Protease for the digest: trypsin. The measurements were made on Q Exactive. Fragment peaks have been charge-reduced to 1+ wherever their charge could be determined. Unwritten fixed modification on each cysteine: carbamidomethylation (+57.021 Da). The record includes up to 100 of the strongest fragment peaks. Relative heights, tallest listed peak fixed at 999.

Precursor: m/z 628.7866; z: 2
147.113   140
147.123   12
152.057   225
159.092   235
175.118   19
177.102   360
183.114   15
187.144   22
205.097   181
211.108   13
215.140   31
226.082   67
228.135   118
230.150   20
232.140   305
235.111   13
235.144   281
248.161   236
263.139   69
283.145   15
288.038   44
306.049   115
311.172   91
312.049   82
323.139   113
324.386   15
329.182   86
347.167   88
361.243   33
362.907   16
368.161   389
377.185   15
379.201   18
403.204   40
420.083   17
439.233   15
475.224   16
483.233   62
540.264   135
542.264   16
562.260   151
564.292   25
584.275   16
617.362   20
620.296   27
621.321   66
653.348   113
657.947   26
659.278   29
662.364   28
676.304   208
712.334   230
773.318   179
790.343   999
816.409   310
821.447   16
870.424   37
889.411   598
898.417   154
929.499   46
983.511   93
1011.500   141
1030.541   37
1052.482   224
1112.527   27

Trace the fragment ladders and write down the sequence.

Converting the precursor at m/z 628.7866 (2+) to neutral mass gives 1255.559 Da.

y-ion series, C-terminus onward, starting at 19.018 (water plus a proton):
y1 175.118: +156.100 = R
y2 232.140: +57.022 = G
y3 347.167: +115.027 = D
y4 475.224: +128.057 = Q
y5 562.260: +87.036 = S
y6 676.304: +114.044 = N
y7 790.343: +114.039 = N
y8 889.411: +99.068 = V
y9 1052.482: +163.071 = Y
Subtracting the last y ion from MH+: 204.08 = a gap consistent with F + G

Take a proton (1.007) as the start and read the b series from the N-terminus:
b2 205.097: +204.090 = a gap consistent with F + G
b3 368.161: +163.064 = Y

Together the steps give {204.090}YVNNSQDGR, with each open stretch written as its mass.

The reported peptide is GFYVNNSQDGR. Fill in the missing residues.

204.090 Da is GF, whose residues add up to 204.090.
Whole peptide: calculated 1255.558 Da, measured 1255.559.

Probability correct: 0.99
Peak labels:
mz,ion
175.118,y(1)+
177.102,a(2)+
205.097,b(2)+
232.140,y(2)+
235.144,int(YV-CO)
263.139,int(YV)
347.167,y(3)+
368.161,b(3)+
377.185,int(YVN)
475.224,y(4)+
562.260,y(5)+
659.278,y(6)-NH3+
676.304,y(6)+
773.318,y(7)-NH3+
790.343,y(7)+
889.411,y(8)+
1052.482,y(9)+